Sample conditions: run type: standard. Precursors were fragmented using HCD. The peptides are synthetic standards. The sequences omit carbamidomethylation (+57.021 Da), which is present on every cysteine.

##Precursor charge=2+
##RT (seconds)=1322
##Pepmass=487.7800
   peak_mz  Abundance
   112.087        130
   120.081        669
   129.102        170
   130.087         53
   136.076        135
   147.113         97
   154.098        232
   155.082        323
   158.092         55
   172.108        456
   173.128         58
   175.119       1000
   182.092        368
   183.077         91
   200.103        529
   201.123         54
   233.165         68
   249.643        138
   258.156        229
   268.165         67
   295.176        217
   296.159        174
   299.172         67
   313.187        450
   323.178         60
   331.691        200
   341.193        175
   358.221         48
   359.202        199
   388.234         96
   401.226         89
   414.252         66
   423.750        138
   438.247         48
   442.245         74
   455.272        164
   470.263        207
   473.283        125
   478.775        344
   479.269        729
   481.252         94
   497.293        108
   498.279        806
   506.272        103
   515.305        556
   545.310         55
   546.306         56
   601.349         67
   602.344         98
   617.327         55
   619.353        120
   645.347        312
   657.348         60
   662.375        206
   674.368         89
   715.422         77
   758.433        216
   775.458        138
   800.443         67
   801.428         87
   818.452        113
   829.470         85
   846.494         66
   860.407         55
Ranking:
#1 QALFPSRR, secure
Calculated monoisotopic mass: 973.5457 Da
Precursor error: -0.3 ppm
Explained intensity: 73%
Backbone bonds with an ion: 5 of 7
Observed mass: 973.545 Da
Residues the ladder does not order: P5-R7
Identified fragments: 175.12 y1; 498.28 y4-NH3; 479.27 p-NH3²⁺; 120.08 F immonium; 515.31 y4; 200.10 b2; 172.11 a2; 313.19 b3; 182.09 b2-H2O; 478.78 p-H2O²⁺; 645.35 y5-NH3; 258.16 y4²⁺; 295.18 b3-H2O; 758.43 y6-NH3; 662.38 y5; 331.69 y5²⁺; 341.19 int(PSR); 296.16 b3-NH3; 775.46 y6; 423.75 y7²⁺; 249.64 y4-NH3²⁺; 112.09 R-NH3 immonium; 497.29 y4-H2O; 388.23 y6²⁺; 183.08 b2-NH3; 401.23 y3-NH3; 829.47 y7-NH3; 442.25 b4-H2O; 800.44 b7; 846.49 y7; 323.18 y5-NH3²⁺; 158.09 y1-NH3